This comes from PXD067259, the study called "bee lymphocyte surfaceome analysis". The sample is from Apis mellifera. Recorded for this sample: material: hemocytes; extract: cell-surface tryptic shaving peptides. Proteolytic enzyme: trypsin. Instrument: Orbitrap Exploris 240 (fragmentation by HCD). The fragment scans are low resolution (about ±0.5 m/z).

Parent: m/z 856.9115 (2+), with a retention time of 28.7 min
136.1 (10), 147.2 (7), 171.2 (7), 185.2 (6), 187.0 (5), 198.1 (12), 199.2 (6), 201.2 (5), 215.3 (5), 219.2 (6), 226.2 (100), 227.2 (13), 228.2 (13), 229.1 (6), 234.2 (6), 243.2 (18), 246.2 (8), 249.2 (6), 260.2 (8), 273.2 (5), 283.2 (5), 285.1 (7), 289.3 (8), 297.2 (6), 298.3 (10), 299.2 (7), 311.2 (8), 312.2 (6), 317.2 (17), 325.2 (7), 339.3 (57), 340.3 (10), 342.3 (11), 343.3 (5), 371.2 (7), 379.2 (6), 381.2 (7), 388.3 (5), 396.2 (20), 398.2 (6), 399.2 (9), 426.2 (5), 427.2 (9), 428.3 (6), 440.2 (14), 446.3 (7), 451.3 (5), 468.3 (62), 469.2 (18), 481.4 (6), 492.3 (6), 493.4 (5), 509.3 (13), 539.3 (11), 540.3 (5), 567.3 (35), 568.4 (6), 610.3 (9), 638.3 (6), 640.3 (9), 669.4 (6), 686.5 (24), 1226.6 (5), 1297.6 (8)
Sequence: TSGAVATNEEIMQFSK (confidence 90%)
Chemical formula: C72H117N19O27S | Calculated mass: 1711.8087 Da | Intensity explained: 16% | Bonds covered: 9 of 15 | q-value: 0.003 | Taxon: Apis mellifera | Precursor neutral mass: 1711.808 Da
Assignments: {"y1": 147.2, "y2": 234.2, "y3": 381.2, "y4": 509.3, "y5": 640.3, "y10": 1226.6, "y11": 1297.6, "b3": 246.2, "b4": 317.2, "y4-NH3": 492.3, "b2-H2O": 171.2, "b5-H2O": 398.2, "b5-NH3": 399.2, "a4": 289.3, "a5": 388.3}